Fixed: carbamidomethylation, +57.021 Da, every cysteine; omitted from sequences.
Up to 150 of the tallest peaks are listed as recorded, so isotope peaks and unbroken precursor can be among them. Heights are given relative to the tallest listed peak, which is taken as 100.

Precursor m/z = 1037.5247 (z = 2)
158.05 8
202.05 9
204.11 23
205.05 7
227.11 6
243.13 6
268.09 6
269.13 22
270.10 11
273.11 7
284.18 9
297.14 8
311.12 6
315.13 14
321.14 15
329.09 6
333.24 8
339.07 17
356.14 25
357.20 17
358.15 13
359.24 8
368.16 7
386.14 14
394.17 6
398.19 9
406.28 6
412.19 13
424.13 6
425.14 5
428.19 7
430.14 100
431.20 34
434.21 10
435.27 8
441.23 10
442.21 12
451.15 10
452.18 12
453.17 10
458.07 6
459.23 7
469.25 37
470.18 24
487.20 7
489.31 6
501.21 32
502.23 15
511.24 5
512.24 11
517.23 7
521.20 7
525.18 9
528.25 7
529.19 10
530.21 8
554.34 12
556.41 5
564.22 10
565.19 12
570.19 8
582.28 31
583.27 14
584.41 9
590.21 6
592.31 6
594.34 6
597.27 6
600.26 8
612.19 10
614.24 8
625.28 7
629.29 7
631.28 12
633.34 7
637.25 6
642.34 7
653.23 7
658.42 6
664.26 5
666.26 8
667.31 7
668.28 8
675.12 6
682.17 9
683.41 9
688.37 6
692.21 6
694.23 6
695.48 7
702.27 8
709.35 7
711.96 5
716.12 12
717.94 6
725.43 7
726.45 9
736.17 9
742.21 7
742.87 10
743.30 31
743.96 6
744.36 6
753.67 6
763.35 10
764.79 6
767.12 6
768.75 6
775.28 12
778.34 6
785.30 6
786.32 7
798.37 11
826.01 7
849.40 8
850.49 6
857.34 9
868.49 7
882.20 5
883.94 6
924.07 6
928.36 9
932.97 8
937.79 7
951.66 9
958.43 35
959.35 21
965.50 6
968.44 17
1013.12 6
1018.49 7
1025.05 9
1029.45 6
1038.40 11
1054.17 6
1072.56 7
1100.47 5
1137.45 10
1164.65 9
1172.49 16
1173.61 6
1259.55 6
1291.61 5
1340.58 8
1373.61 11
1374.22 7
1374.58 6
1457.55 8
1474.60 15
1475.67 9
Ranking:
#1 LSNATITNSTITNNQAPEGK (confidence 99%)
Modified residues: none | Formula: C85H144N26O34 | Protein: Periplasmic protein TonB links inner and outer membranes-like (Tery_2593, Q111N4) | Taxon: Trichodesmium erythraeum
Peak identities:
204.11,y(2)
333.24,y(3)
430.14,y(4)
501.21,y(5)
629.29,y(6)
743.30,y(7)
857.34,y(8)
958.43,y(9)
1172.49,y(11)
1259.55,y(12)
1373.61,y(13)
1474.60,y(14)
315.13,b(3)
386.14,b(4)
487.20,b(5)
600.26,b(6)
412.19,y(4)-H2O
297.14,b(3)-H2O
368.16,b(4)-H2O
469.25,b(5)-H2O
582.28,b(6)-H2O
683.41,b(7)-H2O
798.37,b(8)-NH3
459.23,a(5)
431.20,y(4) 13C
959.35,y(9) 13C
1173.61,y(11) 13C
1475.67,y(14) 13C

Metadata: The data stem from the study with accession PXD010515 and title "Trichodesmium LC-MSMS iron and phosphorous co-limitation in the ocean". Sample species: Trichodesmium erythraeum IMS101. Sample details: strain: IMS101. Digestion protease: trypsin. The experiment used Orbitrap Fusion as its mass spectrometer. Fragments were measured at unit resolution, so match them within 0.5 m/z.